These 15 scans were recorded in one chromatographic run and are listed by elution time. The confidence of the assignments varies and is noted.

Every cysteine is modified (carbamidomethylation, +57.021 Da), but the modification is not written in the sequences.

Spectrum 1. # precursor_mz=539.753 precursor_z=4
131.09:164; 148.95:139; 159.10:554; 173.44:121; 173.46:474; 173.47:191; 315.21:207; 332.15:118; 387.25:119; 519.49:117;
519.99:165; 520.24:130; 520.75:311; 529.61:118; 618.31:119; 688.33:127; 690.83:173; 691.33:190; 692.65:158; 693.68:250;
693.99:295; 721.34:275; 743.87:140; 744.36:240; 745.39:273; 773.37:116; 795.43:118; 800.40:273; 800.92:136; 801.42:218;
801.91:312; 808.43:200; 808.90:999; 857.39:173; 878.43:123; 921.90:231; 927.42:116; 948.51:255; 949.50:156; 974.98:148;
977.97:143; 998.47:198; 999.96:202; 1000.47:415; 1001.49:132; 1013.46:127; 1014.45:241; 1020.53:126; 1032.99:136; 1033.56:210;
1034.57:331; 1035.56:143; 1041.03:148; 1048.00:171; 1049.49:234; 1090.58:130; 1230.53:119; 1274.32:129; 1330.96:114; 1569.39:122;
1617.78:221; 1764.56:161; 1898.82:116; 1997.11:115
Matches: none found

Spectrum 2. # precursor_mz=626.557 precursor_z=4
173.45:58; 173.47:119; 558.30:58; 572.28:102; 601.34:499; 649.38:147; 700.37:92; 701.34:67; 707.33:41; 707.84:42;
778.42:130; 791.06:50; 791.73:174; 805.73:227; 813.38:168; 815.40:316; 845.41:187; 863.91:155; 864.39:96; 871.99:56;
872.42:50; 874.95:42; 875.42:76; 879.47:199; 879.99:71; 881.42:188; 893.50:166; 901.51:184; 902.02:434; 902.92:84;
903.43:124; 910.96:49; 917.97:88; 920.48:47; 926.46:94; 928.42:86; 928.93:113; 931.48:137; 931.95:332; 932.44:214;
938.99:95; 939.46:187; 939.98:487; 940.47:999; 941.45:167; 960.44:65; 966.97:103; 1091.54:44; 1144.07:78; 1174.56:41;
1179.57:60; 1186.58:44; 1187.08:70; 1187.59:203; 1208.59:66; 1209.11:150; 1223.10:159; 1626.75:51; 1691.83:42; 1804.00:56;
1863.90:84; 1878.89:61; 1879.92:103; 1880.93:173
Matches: unidentified

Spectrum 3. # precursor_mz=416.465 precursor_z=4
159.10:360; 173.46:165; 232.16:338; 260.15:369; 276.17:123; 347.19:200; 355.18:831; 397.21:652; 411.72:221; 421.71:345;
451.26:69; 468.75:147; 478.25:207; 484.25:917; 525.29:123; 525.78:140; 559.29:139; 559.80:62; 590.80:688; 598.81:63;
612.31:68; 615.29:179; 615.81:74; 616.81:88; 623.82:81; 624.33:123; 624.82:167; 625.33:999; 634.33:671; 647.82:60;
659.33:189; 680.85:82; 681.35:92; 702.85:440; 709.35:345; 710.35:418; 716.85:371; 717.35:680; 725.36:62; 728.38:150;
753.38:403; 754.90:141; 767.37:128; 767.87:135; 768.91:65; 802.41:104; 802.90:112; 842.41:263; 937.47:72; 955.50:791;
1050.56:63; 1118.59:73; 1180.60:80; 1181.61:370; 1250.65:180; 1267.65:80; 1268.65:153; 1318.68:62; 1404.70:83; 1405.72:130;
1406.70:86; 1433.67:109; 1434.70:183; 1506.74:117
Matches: {"SLESRDHLHREQR": "about even"}
Marked peaks: 159.10: z1+ | 347.19: c3+ | 355.18: z5++ | 411.72: z6++ | 421.71: c7++ | 478.25: c8++ | 624.82: c10++ | 659.33: z10++ | 709.35: z5+ | 753.38: c12++ | 842.41: c7+ | 955.50: c8+

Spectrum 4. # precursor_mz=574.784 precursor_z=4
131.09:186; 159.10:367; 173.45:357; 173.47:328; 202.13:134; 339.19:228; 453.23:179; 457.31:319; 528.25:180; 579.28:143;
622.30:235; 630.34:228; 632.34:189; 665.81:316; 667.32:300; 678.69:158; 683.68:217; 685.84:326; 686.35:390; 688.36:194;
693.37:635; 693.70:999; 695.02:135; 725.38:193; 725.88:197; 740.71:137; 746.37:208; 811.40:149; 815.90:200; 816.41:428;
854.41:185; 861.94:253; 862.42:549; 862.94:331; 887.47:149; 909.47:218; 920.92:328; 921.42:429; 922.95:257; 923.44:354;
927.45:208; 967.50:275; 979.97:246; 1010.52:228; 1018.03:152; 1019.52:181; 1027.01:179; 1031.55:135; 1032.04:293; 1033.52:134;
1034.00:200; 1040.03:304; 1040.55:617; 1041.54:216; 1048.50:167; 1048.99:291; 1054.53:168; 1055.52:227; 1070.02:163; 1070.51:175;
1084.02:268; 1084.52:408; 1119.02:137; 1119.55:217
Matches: unassigned

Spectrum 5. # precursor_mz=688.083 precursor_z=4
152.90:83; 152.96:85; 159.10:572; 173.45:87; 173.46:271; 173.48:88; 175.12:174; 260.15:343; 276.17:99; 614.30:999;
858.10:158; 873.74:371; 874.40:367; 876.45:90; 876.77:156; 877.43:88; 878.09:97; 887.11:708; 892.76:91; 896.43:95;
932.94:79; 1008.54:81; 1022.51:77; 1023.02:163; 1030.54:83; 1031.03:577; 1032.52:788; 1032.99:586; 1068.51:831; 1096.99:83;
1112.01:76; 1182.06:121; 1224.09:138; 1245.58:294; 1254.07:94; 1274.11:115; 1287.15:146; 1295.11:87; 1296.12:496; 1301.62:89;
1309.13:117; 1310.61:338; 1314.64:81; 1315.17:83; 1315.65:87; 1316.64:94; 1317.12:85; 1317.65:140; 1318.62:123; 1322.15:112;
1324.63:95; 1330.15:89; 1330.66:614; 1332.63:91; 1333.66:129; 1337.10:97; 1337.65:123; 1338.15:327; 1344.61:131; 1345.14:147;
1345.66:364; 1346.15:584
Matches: no confident match

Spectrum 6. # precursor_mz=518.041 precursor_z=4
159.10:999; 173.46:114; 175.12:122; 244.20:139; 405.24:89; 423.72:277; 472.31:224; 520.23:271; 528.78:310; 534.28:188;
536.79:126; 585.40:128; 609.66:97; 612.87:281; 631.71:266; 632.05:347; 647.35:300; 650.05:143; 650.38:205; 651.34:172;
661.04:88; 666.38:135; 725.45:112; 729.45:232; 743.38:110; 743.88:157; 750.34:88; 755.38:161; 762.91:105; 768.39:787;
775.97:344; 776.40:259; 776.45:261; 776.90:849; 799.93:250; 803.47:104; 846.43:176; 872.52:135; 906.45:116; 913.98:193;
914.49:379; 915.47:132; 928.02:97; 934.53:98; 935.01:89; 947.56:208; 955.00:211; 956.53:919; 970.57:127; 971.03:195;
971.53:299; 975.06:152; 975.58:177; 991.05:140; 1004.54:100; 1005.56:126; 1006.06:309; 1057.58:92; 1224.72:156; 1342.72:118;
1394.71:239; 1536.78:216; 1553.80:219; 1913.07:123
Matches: unidentified

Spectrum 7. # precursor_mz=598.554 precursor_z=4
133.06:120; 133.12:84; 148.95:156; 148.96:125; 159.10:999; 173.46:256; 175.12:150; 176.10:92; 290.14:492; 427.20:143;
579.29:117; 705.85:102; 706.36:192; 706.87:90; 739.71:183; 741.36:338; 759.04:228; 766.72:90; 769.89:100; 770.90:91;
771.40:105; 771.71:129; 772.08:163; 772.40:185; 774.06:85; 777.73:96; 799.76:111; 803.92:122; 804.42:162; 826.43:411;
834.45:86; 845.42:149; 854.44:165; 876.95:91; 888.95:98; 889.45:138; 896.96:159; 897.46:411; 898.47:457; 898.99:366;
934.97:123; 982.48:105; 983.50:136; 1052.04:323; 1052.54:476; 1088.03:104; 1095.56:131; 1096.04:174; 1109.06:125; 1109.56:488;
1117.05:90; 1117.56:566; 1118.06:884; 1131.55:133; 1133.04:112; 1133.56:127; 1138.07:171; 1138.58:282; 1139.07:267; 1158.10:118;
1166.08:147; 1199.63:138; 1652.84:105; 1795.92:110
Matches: {"TGMYVATLAGSQSPKPLM(ox)VHMR": "highly likely"}
Elemental formula: C103H171N29O30S3
Share of listed intensity explained: 46%
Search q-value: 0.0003
Protein match: Sodium-dependent proline transporter (Slc6a7, Q6PGE7)
Protein's organism: Mus musculus
Marked peaks: 159.10: z1+ | 175.12: y1+ | 176.10: c2+ | 290.14: z2+ | 427.20: z3+ | 705.85: z12++ | 739.71: z20+++ | 741.36: c7+ | 769.89: z14++ | 803.92: c16++ | 804.42: c16++ isotope | 826.43: z15++ | 854.44: c8+ | 876.95: z16++ | 982.48: c10+ | 983.50: c19++ | 1052.04: c20++ | 1052.54: c20++ isotope | 1109.06: z20++ | 1117.56: c21++ | 1118.06: c21++ isotope

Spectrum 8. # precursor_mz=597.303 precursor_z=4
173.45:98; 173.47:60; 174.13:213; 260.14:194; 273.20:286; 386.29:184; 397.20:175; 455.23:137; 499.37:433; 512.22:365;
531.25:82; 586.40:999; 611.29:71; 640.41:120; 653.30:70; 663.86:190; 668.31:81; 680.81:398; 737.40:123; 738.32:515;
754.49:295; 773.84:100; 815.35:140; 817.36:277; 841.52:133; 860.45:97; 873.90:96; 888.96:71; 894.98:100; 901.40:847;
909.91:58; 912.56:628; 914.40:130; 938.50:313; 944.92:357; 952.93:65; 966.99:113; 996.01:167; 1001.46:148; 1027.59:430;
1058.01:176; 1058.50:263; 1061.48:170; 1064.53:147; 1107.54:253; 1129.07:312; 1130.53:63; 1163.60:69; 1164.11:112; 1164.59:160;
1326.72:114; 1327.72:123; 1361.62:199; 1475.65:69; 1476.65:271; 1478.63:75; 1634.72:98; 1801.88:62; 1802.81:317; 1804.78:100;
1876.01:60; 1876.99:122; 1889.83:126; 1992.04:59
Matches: no reliable match

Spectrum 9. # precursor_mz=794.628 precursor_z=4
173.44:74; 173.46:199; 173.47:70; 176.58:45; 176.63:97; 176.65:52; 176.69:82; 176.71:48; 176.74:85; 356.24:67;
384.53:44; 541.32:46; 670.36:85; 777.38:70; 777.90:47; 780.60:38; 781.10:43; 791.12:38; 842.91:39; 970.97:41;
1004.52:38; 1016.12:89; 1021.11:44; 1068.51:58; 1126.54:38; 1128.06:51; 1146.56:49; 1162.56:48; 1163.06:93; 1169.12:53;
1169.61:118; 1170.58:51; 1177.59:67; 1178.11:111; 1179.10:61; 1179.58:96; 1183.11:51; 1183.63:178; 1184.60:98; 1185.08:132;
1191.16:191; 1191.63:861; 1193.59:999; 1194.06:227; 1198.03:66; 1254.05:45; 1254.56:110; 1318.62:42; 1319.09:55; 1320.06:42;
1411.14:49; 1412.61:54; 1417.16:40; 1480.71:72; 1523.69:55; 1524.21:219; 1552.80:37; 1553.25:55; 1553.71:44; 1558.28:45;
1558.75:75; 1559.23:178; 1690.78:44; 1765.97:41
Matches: {"LSQEYESIDPGQQFTWEHSNLEANKPK": "highly likely"}
Elemental formula: C140H207N37O48
Share of listed intensity explained: 8%
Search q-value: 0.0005
Protein match: Receptor-type tyrosine-protein phosphatase S (Ptprs, B0V2N1)
Protein's organism: Mus musculus
Marked peaks: 356.24: z3+ | 541.32: z5+ | 670.36: z6+ | 842.91: z14++ | 970.97: z16++ | 1016.12: z26+++ | 1318.62: c22++ | 1411.14: c24++ | 1523.69: c26++

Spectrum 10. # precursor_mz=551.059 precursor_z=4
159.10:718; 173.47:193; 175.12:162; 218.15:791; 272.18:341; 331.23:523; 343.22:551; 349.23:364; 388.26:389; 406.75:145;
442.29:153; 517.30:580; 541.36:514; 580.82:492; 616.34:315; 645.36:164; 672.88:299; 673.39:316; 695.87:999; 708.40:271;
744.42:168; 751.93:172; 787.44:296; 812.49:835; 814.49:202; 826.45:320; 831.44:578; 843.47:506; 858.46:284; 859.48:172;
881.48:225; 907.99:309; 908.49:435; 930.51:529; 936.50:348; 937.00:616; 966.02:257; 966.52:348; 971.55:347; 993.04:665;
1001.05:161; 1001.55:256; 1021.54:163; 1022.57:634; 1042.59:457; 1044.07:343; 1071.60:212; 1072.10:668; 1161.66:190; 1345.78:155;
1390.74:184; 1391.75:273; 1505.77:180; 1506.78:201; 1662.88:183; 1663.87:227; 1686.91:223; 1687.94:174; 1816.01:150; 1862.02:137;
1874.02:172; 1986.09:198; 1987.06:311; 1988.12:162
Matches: {"VTLGEQAAALANPHDRVVALR": "almost certain"}
Elemental formula: C95H161N31O29
Share of listed intensity explained: 76%
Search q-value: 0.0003
Protein match: HECT-type E3 ubiquitin transferase (Herc1, E9PZP8)
Protein's organism: Mus musculus
Marked peaks: 159.10: z1+ | 175.12: y1+ | 218.15: c2+ | 272.18: z2+ | 331.23: c3+ | 343.22: z3+ | 349.23: z6++ | 388.26: c4+ | 406.75: z7++ | 442.29: z4+ | 517.30: c5+ | 541.36: z5+ | 580.82: z10++ | 616.34: z11++ | 645.36: c6+ | 672.88: z12++ | 673.39: z12++ isotope | 695.87: c14++ | 708.40: z13++ | 787.44: c8+ | 812.49: z7+ | 831.44: c16++ | 843.47: z16++ | 858.46: c9+ | 907.99: z17++ | 908.49: z17++ isotope | 930.51: c18++ | 936.50: z18++ | 937.00: z18++ isotope | 966.02: c19++ | 966.52: c19++ isotope | 971.55: c10+ | 993.04: z19++ | 1022.57: c20++ | 1042.59: c11+ | 1390.74: c14+ | 1391.75: c14+ isotope | 1505.77: c15+ | 1506.78: c15+ isotope | 1986.09: z19+H+

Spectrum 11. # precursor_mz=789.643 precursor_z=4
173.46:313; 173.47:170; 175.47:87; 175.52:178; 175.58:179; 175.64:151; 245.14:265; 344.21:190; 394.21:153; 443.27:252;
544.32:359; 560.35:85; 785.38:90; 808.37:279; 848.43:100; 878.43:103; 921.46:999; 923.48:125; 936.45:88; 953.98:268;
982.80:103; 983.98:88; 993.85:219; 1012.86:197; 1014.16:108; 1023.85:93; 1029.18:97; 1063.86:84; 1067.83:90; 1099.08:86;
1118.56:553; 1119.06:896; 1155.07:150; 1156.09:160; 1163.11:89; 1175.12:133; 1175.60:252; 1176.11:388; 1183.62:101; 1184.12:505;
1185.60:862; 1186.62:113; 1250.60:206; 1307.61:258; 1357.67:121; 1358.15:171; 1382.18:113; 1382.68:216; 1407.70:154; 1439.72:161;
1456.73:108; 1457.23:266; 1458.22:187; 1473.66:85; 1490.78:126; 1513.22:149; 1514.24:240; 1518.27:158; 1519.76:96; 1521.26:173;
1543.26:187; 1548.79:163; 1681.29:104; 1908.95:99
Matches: none found

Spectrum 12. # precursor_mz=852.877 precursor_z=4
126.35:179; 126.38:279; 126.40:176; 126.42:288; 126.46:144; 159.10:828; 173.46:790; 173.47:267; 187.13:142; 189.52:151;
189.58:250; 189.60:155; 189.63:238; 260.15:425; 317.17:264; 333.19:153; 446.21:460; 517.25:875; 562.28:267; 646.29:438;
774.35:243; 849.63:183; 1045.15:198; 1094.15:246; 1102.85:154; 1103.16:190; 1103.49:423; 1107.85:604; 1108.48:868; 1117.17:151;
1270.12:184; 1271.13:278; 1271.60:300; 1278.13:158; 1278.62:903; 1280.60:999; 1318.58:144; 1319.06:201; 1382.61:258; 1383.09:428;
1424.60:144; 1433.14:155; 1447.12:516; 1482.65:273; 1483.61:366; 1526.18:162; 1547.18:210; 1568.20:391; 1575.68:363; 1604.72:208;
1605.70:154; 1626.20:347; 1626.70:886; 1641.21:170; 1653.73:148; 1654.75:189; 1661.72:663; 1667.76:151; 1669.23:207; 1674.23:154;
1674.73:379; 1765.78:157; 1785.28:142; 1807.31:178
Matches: not identified

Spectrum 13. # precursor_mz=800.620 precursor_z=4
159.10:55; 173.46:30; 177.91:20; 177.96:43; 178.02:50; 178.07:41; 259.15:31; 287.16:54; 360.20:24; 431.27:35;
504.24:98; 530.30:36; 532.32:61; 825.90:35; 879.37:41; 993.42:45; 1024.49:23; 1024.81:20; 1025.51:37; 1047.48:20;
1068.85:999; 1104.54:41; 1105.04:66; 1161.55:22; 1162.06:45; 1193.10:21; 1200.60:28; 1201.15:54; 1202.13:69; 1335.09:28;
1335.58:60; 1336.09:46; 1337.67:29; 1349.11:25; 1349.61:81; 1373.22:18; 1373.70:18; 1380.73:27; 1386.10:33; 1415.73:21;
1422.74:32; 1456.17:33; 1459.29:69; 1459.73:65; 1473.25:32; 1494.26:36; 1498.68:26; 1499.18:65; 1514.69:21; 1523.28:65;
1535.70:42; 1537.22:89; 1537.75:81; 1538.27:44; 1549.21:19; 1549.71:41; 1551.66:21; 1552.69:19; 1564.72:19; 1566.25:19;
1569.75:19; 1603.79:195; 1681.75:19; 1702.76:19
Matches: {"STSGPGMPM(ox)NWPQFEEWNPDLPHTTAKK": "about even", "STSGPGM(ox)PMNWPQFEEWNPDLPHTTAKK": "about even"}
The doubt is over which residue is modified.
Protein match: Protein kinase C and casein kinase substrate in neurons protein 1 (Pacsin1, Q61644)
Protein's organism: Mus musculus
Marked peaks (best match): 431.27: z4+ | 504.24: c6+ | 532.32: z5+ | 879.37: c9+ | 993.42: c10+ | 1104.54: z18++ | 1105.04: z18++ isotope | 1161.55: z19++ | 1162.06: z19++ isotope | 1335.09: c23++ | 1349.11: z22++ | 1535.70: c27++ | 1551.66: c14+

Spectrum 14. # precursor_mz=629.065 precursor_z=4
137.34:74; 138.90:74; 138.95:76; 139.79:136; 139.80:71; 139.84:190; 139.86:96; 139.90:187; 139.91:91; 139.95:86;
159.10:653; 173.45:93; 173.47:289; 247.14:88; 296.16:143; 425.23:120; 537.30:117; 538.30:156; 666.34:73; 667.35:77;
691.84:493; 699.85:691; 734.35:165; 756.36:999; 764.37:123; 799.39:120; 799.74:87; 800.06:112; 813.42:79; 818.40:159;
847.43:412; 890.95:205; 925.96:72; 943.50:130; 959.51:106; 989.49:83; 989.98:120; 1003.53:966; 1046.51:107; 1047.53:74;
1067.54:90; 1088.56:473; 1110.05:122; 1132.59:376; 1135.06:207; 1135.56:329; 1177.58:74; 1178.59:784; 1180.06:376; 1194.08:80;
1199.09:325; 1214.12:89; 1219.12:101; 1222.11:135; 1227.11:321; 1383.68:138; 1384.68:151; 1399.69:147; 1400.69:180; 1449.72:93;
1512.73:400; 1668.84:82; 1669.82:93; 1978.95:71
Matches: {"TQELNMLREQTSELASELQHR": "almost certain"}
Elemental formula: C103H173N33O38S
Share of listed intensity explained: 49%
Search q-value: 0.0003
Protein match: GRIP1-associated protein 1 (Gripap1, Q8VD04)
Protein's organism: Mus musculus
Marked peaks: 159.10: z1+ | 247.14: c2+ | 296.16: z2+ | 425.23: z3+H+ | 537.30: z4+ | 538.30: z4+H+ | 666.34: z5+ | 667.35: z5+H+ | 691.84: z12++ | 734.35: c6+ | 756.36: z13++ | 799.39: z20+++ | 847.43: c7+ | 890.95: z15++ | 989.49: c17++ | 1003.53: c8+ | 1067.54: z9+H+ | 1110.05: c19++ | 1132.59: c9+ | 1178.59: c20++ | 1383.68: z12+H+ | 1384.68: z12+H+ isotope

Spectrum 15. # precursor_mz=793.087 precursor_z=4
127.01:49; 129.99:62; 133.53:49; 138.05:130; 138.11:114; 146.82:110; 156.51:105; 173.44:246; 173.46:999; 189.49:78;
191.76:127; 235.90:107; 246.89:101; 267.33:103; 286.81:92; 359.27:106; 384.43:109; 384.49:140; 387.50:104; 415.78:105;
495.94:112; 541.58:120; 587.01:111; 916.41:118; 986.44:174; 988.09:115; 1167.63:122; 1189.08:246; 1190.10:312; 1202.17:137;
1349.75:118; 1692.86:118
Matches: not identified

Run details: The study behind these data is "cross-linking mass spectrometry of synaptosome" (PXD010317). Taxon: Mus musculus. Cross-linking mass spectrometry with the MS-cleavable cross-linker DSSO was used to map protein-protein interactions and complex architecture in synaptosome and microsome fractions from mouse hippocampus and cerebellum. Each preparation was fractionated by strong cation exchange and the later, higher-charged fractions were analysed by LC-MS. Conditions of this sample: run type: fraction series; strain: C57BL/6; material: hippocampus; extract: synaptosome fraction; treatment: DSSO cross-linking; fraction: SCX fraction 17. Digestion protease: trypsin. Instrument used: LTQ Orbitrap Elite. Fragmentation used: ETD.